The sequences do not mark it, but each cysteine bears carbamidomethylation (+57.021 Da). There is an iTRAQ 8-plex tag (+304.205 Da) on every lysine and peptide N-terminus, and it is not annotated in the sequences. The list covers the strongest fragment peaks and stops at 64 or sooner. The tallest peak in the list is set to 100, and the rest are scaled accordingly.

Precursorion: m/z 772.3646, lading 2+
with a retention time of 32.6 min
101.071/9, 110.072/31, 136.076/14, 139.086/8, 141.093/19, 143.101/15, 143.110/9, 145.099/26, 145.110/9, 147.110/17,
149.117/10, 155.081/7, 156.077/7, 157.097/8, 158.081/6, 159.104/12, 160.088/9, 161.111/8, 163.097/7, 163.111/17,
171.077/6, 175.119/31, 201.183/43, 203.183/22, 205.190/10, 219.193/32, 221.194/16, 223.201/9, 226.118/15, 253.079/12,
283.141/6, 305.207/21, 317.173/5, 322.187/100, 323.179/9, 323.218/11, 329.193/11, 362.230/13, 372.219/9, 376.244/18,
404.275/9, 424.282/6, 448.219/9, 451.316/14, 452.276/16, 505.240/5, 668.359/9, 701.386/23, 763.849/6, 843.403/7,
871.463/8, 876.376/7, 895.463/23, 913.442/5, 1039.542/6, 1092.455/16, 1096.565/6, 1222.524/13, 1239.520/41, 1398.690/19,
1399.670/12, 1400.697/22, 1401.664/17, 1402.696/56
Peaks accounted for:
175.119 y1 +R
322.187 y2 +F
876.376 y7
1092.455 y9 +SE
452.276 b1 +F
668.359 b3 +SE
913.442 b5 +MN
424.282 a1
763.849 parent-NH3²⁺
110.072 H immonium
Likeliest peptide: FSEMNHGDFR 0.99
Calculated monoisotopic mass: 1542.7192 Da; Precursor mass error: -3.0 ppm; Bonds covered: 5 of 9

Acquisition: Sample source (organism): Penaeus vannamei. Recorded for this sample: material: hepatopancreas; treatment: white spot syndrome virus infection; time: 12 h post infection. Digested with trypsin. Instrument used: Q Exactive HF.